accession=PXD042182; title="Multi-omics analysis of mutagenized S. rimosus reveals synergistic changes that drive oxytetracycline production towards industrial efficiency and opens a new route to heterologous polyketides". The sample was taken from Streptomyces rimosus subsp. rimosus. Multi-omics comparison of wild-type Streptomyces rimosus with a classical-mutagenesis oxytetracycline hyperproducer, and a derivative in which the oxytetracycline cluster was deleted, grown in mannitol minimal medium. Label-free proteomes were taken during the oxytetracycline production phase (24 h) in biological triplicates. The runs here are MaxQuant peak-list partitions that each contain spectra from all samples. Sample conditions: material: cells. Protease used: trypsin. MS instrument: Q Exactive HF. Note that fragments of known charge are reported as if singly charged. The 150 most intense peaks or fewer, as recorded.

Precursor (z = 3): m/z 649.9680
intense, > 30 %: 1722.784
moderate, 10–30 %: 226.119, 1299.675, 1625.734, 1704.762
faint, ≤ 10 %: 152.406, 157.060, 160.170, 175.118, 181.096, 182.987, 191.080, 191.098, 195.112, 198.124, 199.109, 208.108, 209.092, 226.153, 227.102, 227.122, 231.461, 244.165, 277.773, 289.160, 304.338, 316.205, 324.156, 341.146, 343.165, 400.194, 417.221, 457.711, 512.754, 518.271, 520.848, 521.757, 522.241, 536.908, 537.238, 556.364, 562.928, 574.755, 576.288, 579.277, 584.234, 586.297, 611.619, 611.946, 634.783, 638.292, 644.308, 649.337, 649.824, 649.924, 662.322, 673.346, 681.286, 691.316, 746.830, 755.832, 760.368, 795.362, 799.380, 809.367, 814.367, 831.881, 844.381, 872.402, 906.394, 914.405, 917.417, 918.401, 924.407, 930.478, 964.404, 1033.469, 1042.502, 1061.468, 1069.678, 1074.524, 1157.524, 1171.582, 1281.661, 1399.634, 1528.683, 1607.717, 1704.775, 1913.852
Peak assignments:
y1 +R	175.118
y3 +GG	289.160
y5 +GA	417.221
y6 +T	518.271
y8 +SG	662.322
y9 +H	799.380
y9++	400.194
y10 +D	914.405
y10++	457.711
y11 +K	1042.502
y11++	521.757
y12 +D	1157.524
y12++	579.277
y14 +NQ	1399.634
y15 +E	1528.683
y16 +P	1625.734
y17 +P	1722.784
b2 +PQ	226.119
b8	906.394
y8-H2O	644.308
y11-H2O++	512.754
y14-H2O++	691.316
y15-H2O++	755.832
y16-H2O	1607.717
y17-H2O	1704.775
y18-NH3++	917.417
b2-H2O	208.108
b2-NH3	209.092
b11-H2O++	634.783
a2	198.124
int PP	195.112
int PE-CO	199.109
int PE	227.102
int PPE	324.156
int PEN	341.146
int PENQD	584.234
int PPENQD	681.286
b2 M+1	227.122
Shortlist:
#1 PQPPENQDKDHSGTGAGGR (near certain, 99%)
PTMs: none
Chemical formula: C78H122N28O31
Explained intensity: 71%
Backbone bonds with an ion: 13 of 18
Organism: Streptomyces rimosus
Neutral mass: 1946.882 Da
Order not fixed by the main ion series: P1-Q2, N6-Q7, S12-G13, G15-A16